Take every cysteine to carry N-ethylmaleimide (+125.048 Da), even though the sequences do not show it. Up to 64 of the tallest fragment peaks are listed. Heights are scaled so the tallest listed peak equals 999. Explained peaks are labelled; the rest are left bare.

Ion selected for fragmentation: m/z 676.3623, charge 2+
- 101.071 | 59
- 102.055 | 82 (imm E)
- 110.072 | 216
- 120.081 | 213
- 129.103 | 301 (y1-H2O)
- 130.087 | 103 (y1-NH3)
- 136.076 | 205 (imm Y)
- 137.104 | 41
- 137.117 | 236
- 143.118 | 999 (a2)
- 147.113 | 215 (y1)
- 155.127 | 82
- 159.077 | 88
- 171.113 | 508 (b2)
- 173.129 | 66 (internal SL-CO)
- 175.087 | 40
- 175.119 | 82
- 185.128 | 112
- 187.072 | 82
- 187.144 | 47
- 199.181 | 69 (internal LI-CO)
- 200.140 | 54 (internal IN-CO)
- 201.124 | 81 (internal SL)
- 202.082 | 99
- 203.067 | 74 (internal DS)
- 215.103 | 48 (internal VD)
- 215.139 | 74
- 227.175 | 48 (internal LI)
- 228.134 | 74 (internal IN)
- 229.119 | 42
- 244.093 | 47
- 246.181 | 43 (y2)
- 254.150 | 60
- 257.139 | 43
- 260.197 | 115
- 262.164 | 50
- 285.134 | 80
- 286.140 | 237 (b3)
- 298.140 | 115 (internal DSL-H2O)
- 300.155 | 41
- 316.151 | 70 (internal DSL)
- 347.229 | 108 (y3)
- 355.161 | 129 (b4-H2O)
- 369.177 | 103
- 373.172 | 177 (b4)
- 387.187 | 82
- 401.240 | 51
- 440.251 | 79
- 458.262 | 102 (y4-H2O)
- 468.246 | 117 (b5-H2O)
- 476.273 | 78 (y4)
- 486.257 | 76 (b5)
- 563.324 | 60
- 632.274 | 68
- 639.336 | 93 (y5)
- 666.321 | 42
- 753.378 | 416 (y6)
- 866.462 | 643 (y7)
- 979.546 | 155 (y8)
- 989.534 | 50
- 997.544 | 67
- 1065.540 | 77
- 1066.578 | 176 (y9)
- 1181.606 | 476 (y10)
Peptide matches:
1) AVDSLINYETVK [almost certain]
Monoisotopic mass: 1350.7031 Da; Error: +5.1 ppm; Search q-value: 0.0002

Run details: The sample was prepared from Drosophila melanogaster. The sample: strain: S2R+; material: cells; silac mix: Hakai knockdown (heavy) vs lacZ control knockdown (light), forward. The digestion used trypsin. Mass spectrometer: Q Exactive Plus. Fragmentation method: HCD.